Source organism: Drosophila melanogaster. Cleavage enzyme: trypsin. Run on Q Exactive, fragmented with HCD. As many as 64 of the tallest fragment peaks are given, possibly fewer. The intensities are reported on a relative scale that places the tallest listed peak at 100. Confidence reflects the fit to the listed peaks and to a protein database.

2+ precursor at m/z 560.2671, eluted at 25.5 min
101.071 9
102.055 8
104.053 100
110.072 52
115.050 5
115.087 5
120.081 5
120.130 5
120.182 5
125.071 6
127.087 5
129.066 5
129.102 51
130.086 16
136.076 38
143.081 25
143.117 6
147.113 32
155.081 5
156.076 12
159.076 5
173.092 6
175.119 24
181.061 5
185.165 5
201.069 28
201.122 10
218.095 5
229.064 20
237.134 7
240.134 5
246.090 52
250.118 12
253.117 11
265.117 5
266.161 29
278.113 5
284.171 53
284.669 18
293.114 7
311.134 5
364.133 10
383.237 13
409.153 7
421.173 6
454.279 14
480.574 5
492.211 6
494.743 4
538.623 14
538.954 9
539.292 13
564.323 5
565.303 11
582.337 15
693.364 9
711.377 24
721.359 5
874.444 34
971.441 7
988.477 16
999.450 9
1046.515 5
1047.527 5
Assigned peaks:
- y1, 147.113
- y2, 284.171
- y3, 383.237
- y4, 454.279
- y5, 582.337
- y6, 711.377
- y7, 874.444
- y8, 988.477
- y8^2, 494.743
- b2, 246.090
- b3, 409.153
- y1-H2O, 129.102
- y1-NH3, 130.086
- y2-H2O, 266.161
- y5-NH3, 565.303
- y6-H2O, 693.364
- y8-NH3, 971.441
- b2-NH3, 229.064
- a2, 218.095
- int(VH), 237.134
- int(NY-CO), 250.118
- int(YE-CO), 265.117
- int(NY), 278.113
- int(YE), 293.114
- int(YEQ), 421.173
- int(YEQA), 492.211
- imm. Q, 101.071
- imm. E, 102.055
- imm. M, 104.053
- imm. H, 110.072
- imm. Y, 136.076
Call: MNYEQAVHK
How sure: 0.99
Mods: none
Molecular formula: C48H74N14O15S
Bonds covered: 8 of 8
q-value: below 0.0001
Observed mass: 1118.520 Da